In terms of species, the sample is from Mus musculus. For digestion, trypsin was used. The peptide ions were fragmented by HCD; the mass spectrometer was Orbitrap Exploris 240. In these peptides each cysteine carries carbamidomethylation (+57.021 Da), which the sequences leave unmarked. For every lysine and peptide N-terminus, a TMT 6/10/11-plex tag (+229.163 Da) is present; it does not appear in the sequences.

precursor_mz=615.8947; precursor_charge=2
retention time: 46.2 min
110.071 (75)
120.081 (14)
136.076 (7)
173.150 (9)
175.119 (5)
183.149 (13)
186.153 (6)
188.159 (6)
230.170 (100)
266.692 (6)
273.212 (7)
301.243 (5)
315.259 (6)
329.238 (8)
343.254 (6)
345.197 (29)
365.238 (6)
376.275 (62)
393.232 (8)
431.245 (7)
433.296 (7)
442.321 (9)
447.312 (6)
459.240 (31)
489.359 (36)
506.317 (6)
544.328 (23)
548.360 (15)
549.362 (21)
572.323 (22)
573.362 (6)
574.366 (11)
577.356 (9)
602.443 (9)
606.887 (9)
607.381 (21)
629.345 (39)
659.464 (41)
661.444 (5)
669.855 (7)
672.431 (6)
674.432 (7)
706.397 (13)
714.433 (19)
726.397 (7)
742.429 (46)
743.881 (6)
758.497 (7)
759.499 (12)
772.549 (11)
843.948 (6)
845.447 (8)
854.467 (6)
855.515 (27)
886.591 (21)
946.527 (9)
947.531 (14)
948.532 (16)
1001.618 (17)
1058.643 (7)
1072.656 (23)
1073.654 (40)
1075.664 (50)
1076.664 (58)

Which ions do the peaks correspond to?
y1 +K: 376.275
y2 +I: 489.359
y3 +I: 602.443
y4 +G: 659.464
y5 +L: 772.549
y6 +N: 886.591
b1 +D: 345.197
b2 +N: 459.240
b3 +L: 572.323
b4 +G: 629.345
b5 +I: 742.429
b6 +I: 855.515
a2: 431.245
a3: 544.328
a5: 714.433
precursor-18^2: 606.887
precursor-17^2: 607.381
intact tag: 230.170

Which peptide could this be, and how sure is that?
DNLGIIK
Probability: 0.99

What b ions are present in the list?
b1, b2, b3, b4, b5 and b6.

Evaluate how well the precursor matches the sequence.
A theoretical m/z of 615.8947 puts the error at -0.1 ppm.

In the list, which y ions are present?
y1, y2, y3, y4, y5 and y6.

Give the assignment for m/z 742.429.
m/z 742.429 is identified as b5, representing the first 5 residues (DNLGI), charge 1+.